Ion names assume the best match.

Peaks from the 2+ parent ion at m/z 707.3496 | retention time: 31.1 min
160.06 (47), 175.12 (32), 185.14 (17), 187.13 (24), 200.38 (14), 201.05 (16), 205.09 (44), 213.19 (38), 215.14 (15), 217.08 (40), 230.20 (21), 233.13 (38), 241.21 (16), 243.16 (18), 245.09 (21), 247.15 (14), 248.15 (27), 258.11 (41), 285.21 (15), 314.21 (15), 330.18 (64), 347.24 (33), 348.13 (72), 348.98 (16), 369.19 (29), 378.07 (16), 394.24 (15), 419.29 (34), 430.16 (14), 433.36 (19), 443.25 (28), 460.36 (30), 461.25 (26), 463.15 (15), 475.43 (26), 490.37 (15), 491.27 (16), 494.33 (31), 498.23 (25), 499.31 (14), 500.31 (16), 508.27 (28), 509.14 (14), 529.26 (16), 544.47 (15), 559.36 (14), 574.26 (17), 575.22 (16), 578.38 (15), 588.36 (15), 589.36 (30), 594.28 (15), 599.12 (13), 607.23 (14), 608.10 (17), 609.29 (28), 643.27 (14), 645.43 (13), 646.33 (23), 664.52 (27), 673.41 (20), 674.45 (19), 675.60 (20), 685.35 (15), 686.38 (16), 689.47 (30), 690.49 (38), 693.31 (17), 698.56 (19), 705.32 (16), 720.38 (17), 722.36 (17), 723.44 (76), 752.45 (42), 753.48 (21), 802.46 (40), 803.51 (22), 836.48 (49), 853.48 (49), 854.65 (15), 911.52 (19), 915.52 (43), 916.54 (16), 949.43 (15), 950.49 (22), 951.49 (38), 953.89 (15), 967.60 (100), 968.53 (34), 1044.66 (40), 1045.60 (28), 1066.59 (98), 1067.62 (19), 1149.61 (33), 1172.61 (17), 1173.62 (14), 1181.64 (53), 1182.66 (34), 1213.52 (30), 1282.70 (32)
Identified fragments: y2 = 248.15; y3 = 347.24; y4 = 460.36; y5 = 589.36; y6 = 752.45; y7 = 853.48; y8 = 967.60; y9 = 1066.59; y10 = 1181.64; y11 = 1282.70; b2 = 233.13; b3 = 348.13; y2-H2O = 230.20; y8-NH3 = 950.49; b2-H2O = 215.14; a2 = 205.09; b3-H2O or y3-NH3 = 330.18; p-H2O 2+ = 698.56; y6 isotope = 753.48; y7 isotope = 854.65; y8 isotope = 968.53; y9 isotope = 1067.62; y10 isotope = 1182.66
ID: MTDVNTYEIVTK
Confidence: 99%
Mods: none; Error: -0.8 ppm; Cleavages seen: 10 of 11; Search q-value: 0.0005; Order not fixed by the main ion series: T11-K12

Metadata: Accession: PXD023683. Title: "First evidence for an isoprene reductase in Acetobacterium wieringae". Proteins were subjected to digestion with trypsin. Fragmentation by HCD; spectra measured on Orbitrap Fusion Lumos. Fragment tolerance: 0.5 m/z.